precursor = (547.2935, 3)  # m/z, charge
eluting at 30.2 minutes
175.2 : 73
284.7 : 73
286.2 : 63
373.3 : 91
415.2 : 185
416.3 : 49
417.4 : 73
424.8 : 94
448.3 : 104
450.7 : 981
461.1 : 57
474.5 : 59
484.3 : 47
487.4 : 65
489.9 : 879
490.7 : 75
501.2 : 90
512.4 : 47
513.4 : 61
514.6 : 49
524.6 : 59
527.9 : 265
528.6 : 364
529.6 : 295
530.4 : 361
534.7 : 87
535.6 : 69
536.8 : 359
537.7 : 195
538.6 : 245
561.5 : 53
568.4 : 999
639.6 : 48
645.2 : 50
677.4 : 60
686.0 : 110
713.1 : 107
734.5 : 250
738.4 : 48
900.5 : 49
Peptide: TAPPPPPPM[Oxidation]VAPAQPR
Conf.: strong
Matched intensity: 32%
Bond coverage: 7 of 15
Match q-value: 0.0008
Annotated peaks:
175.2  y1
284.7  y5++
501.2  b10++
527.9  b11-H2O++
536.8  b11++
561.5  b6
568.4  y5
686.0  y13++
734.5  y14++
738.4  y7

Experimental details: The sample was prepared from Magallana gigas. Experimental condition: material: gill mitochondria. Digestion: trypsin. Fragmentation was carried out by CID. Low-resolution MS/MS; allow 0.5 m/z on fragment masses.